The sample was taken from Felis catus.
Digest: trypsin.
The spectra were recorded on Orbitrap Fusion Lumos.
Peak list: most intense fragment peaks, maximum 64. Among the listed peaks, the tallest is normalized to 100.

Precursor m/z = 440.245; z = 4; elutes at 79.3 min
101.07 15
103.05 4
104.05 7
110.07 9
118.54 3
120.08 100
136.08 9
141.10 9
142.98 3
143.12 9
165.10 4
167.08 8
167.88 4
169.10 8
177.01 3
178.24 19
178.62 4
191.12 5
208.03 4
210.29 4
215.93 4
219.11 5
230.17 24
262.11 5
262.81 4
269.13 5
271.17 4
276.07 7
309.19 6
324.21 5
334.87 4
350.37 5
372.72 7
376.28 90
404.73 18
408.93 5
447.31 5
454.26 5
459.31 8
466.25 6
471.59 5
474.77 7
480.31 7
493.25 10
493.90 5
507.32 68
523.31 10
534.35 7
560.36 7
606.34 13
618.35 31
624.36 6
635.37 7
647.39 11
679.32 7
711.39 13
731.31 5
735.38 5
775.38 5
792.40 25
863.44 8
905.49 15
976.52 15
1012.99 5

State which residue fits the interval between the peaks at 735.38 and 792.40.
The gap amounts to 57.02; the matching residue is glycine (G) at residue mass 57.02.

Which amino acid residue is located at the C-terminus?
Lysine [K].

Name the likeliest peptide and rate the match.
LNHQLEGLAFQMK[TMT6plex], 99%

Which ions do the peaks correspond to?
imm. Q 101.07, imm. M 104.05, imm. H 110.07, imm. F 120.08, int(AF-28) 191.12, int(AF) 219.11, tag ion 230.17, y1 376.28, b4 493.25, y2 507.32, b5 606.34, y3-17 618.35, y9-18^2 624.36, y3 635.37, b6 735.38, b7-17 775.38, b7 792.40, b8 905.49, b9 976.52

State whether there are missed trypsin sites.
Missed sites: 0.

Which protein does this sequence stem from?
Apolipoprotein A-IV (APOA4, M3W955), residues 234 to 246.

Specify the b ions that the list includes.
b4, b5, b6, b7, b8 and b9.

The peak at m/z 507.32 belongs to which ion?
The ion at m/z 507.32 is y2, corresponding to the last 2 residues (MK), charge 1+.